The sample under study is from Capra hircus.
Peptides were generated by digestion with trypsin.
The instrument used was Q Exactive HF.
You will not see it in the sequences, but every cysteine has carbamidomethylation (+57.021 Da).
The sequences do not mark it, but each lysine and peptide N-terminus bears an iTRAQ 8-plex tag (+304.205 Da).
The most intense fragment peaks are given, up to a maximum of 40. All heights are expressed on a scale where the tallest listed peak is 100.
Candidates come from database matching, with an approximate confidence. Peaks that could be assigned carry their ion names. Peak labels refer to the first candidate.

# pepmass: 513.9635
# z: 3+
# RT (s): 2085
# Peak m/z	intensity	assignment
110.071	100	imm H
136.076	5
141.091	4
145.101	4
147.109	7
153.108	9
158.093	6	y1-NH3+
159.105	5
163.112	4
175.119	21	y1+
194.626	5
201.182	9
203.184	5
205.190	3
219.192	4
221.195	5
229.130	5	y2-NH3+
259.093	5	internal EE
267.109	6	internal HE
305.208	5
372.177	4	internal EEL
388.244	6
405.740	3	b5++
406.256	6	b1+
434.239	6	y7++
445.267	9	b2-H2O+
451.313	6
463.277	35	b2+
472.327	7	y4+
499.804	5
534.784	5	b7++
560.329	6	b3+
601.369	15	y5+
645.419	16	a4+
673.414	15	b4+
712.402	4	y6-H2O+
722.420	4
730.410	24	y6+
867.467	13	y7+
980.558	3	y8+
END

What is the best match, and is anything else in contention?
TGPLHEELLAR [confident, 99%]

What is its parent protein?
Sarcosine dehydrogenase, mitochondrial (SARDH, A0A452EYG7), residues 486 to 496 (other genes whose proteins hold it: 6).

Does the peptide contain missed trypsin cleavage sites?
None.